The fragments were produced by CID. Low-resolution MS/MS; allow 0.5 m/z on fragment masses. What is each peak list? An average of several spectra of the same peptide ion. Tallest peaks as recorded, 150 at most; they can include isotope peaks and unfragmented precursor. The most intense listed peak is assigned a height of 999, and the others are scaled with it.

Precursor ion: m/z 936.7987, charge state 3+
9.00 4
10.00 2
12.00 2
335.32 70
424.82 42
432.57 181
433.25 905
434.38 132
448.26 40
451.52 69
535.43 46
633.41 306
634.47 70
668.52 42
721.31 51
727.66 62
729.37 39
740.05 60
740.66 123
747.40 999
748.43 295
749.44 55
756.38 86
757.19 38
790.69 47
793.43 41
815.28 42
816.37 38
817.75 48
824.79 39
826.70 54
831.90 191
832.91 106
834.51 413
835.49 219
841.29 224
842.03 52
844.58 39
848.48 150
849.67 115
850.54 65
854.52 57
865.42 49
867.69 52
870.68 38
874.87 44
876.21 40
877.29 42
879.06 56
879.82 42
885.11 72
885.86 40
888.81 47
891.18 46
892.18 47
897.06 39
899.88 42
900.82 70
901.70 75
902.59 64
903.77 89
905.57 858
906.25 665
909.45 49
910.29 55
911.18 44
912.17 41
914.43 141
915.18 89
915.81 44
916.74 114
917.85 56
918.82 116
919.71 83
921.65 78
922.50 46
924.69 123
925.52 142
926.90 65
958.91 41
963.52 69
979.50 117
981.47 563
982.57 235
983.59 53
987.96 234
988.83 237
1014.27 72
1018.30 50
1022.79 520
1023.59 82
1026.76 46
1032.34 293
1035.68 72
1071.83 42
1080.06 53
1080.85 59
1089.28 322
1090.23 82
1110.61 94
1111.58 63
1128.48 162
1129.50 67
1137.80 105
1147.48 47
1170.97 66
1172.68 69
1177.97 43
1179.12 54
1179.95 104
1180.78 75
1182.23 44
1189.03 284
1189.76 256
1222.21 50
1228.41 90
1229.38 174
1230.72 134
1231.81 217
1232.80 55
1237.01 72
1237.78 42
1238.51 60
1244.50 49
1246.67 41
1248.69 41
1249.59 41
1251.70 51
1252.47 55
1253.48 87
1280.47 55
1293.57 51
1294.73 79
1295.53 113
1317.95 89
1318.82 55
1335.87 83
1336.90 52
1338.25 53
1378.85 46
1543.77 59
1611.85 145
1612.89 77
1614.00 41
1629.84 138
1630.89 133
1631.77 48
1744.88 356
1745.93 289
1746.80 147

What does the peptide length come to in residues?
22 residues.

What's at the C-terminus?
That is arginine (R).

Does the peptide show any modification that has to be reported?
Yes, it has an iTRAQ 8-plex tag on the N-terminus and carbamidomethylation on C21.

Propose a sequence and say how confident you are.
[+304.2054]-QPPIGPNDLVDETFFSDPSLC[+57.0215]R (99%)

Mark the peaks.
433.25 b_1+, 434.38 b_1+ M+1, 448.26 y_3+, 729.37 y_6-H2O+, 747.40 y_6+, 748.43 y_6+ M+1, 831.90 b_13-H2O++, 834.51 y_7+, 835.49 y_7+ M+1, 841.29 b_13++, 905.57 b_14-H2O++, 914.43 b_14++, 963.52 y_8-H2O+, 979.50 b_15-H2O++ or b_15-NH3++, 981.47 y_8+, 982.57 y_8+ M+1, 987.96 b_15++, 1022.79 b_16-H2O++, 1089.28 b_17++, 1128.48 y_9+, 1129.50 y_9+ M+1, 1137.80 b_18++, 1189.03 y_21++, 1317.95 b_21++, 1335.87 b_10+, 1336.90 b_10+ M+1

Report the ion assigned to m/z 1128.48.
The annotation at m/z 1128.48 is y_9+, which stands for the last 9 residues (FFSDPSLCR), charge 1+.